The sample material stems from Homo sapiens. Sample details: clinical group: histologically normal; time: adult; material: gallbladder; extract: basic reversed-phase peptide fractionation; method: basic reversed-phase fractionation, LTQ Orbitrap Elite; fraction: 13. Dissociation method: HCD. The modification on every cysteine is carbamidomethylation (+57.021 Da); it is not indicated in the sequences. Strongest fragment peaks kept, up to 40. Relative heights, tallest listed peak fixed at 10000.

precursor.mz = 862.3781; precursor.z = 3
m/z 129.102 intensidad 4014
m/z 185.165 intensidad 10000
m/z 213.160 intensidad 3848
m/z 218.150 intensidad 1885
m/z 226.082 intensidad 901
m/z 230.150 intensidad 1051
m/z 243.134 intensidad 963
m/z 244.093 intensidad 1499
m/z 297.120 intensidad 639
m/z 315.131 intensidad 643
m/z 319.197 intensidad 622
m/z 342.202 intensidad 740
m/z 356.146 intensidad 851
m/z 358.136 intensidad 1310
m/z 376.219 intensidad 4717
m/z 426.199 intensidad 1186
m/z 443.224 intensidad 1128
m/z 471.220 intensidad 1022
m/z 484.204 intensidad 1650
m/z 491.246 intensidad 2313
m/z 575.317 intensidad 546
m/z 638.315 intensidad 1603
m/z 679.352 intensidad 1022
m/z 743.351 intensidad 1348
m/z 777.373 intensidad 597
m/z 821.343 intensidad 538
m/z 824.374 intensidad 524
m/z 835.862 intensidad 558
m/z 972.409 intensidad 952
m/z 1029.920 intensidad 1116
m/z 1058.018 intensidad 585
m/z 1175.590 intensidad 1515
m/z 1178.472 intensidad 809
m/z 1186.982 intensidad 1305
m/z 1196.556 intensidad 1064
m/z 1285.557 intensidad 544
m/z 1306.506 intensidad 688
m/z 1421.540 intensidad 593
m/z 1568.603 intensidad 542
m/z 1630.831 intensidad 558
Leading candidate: VIENADGSEEETDTRDADFN[Deamidated]GTKA
Reliability: 0.99
Modified residues: deamidation on N20
Molecular formula: C104H161N29O48
Precursor error: +2.9 ppm
Share of listed intensity explained: 67%
Bonds covered: 12 of 23
Protein: Myosin-11 (MYH11, P35749)
Residues: 1947-1970
Order not shown by the fragments: V1-I2, N4-A5, G7-E9, E10-D13, T14-D16, A17-D18, K23-A24
Peaks accounted for:
a2	185.165
y4	376.219
b2	213.160
y5	491.246
y2	218.150
y6	638.315
int EN	244.093
int NADG	358.136
y22 2+	1186.982
y19 2+	1029.920
y11	1196.556
int TK	230.150
int IE	243.134
y18 2+	972.409
int EN-H2O	226.082
y22-NH3 2+	1178.472
b3	342.202
int ENA	315.131
int ENA-H2O	297.120
y3	319.197
y15 2+	835.862
y8	824.374